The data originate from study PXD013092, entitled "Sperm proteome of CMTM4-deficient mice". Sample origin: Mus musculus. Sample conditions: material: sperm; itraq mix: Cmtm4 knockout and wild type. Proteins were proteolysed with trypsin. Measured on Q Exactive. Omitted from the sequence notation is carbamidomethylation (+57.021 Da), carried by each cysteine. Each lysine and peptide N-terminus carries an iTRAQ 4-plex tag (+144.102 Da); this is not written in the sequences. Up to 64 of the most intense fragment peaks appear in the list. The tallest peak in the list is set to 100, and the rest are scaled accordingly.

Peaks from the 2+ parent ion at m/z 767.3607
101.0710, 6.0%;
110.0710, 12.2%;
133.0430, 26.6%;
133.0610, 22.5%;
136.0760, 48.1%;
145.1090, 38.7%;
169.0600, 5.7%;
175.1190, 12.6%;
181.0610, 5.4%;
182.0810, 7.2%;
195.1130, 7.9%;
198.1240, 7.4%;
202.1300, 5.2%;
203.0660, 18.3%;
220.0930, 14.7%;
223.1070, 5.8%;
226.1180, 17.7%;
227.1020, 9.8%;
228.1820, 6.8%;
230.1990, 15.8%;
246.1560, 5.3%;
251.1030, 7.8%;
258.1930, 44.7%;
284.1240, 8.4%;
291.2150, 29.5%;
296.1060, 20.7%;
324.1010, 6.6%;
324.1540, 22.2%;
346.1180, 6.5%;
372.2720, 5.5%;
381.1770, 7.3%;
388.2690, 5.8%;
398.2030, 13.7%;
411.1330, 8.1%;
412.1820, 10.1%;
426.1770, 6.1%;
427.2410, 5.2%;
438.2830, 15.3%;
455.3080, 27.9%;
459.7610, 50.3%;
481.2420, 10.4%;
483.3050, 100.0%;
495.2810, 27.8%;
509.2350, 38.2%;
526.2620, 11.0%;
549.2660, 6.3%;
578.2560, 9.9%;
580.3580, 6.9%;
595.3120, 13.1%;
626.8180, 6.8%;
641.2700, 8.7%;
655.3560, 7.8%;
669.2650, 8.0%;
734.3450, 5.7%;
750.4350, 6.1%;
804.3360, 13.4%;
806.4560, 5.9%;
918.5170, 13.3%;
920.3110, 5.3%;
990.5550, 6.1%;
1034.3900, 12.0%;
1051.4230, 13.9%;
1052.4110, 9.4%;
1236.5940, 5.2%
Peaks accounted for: 133.0610 (y1); 220.0930 (y2); 1051.4230 (y9); 258.1930 (b1); 483.3050 (b3); 580.3580 (b4); 806.4560 (b6); 203.0660 (y2-17); 1034.3900 (y9-17); 230.1990 (a1); 455.3080 (a3); 284.1240 (PEG internal); 324.1540 (PPE internal); 346.1180 (GQC internal); 381.1770 (PPEG internal); 411.1330 (CYS internal); 412.1820 (PEGQ internal); 509.2350 (PPEGQ internal); 549.2660 (PQPPE internal); 669.2650 (PPEGQC internal); 101.0710 (immonium Q); 133.0430 (immonium C(cam)); 136.0760 (immonium Y); 145.1090 (tag ion)
Peptide candidates:
- LPQPPEGQCYSN (prob. 99%)
Modified residues: only the fixed ones; Mass error: +1.1 ppm; Explained intensity: 54%; Measured neutral mass: 1532.707 Da; Residues whose order the peaks leave open: P2-Q3, P5-E6, G7-Y10